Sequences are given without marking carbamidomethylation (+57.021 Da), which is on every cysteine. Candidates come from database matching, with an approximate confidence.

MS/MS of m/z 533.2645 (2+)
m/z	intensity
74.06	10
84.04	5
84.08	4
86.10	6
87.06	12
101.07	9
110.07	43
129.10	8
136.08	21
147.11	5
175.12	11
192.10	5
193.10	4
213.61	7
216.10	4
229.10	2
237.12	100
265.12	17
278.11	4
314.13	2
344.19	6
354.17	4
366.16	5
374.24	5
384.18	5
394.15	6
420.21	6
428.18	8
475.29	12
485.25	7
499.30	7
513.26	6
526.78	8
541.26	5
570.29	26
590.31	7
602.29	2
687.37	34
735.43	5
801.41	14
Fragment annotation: {"y1+ +K": 147.11, "y3+ +NL": 374.24, "y4+ +T": 475.29, "y5+ +D": 590.31, "y6+ +P": 687.37, "y6++": 344.19, "y7+ +N": 801.41, "b2+ +TY": 265.12, "y1-H2O+": 129.10, "a1+": 74.06, "a2+": 237.12, "internal TN": 216.10, "internal YN": 278.11, "internal PDT": 314.13, "internal PDTNL": 541.26, "imm K-NH3": 84.08, "imm L/I": 86.10, "imm N": 87.06, "imm Y": 136.08}
Plausible peptides:
1) TYNPDTNLK: secure, 99%
Calculated monoisotopic mass: 1064.5138 Da
Error: +0.6 ppm
Cleavages seen: 6 of 8
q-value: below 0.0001
Order taken from the database: T1-Y2, N7-L8

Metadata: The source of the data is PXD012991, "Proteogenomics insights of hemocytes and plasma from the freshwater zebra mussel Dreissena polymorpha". Sample origin: Dreissena polymorpha. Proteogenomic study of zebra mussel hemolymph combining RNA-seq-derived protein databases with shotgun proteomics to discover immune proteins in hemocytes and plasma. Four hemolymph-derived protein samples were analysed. The peptides result from digestion with trypsin. The measurements were made on Q Exactive.